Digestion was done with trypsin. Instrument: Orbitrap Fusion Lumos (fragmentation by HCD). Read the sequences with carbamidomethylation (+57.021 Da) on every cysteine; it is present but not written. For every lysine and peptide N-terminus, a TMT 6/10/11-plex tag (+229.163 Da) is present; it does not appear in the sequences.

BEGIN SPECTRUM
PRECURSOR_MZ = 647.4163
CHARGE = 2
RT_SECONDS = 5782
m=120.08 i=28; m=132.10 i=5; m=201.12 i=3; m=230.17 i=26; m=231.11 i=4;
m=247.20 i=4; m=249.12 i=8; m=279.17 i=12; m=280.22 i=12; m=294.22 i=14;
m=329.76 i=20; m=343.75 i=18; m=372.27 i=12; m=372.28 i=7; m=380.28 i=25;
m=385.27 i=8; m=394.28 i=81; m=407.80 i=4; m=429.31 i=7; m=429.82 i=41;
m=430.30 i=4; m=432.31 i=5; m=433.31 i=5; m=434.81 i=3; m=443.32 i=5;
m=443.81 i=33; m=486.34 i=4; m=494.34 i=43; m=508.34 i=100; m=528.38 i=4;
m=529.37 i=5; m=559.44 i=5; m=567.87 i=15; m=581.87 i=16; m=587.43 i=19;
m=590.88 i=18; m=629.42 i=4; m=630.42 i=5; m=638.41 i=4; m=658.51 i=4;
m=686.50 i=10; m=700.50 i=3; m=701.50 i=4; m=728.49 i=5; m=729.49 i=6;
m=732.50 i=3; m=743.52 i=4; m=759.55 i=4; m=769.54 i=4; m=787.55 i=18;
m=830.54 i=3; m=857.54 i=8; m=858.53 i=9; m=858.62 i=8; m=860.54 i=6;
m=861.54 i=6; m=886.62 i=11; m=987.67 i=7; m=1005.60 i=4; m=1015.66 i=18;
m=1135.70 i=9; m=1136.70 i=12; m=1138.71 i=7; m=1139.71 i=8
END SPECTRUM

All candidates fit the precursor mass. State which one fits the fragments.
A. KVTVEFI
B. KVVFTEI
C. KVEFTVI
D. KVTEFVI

A. Matched b and y ions per candidate: 10 for A, 4 for B, 4 for C and 5 for D.

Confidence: secure, 99%
Ions assigned: 120.08 -> immonium F, 132.10 -> y1, 230.17 -> tag ion, 279.17 -> y2, 434.81 -> b4-H2O²⁺, 443.81 -> b4²⁺, 508.34 -> b5²⁺, 559.44 -> a1, 581.87 -> b6²⁺, 587.43 -> b1, 638.41 -> p-H2O²⁺, 658.51 -> a2, 686.50 -> b2, 759.55 -> a3, 769.54 -> b3-H2O, 787.55 -> b3, 858.62 -> a4, 886.62 -> b4, 987.67 -> a5, 1015.66 -> b5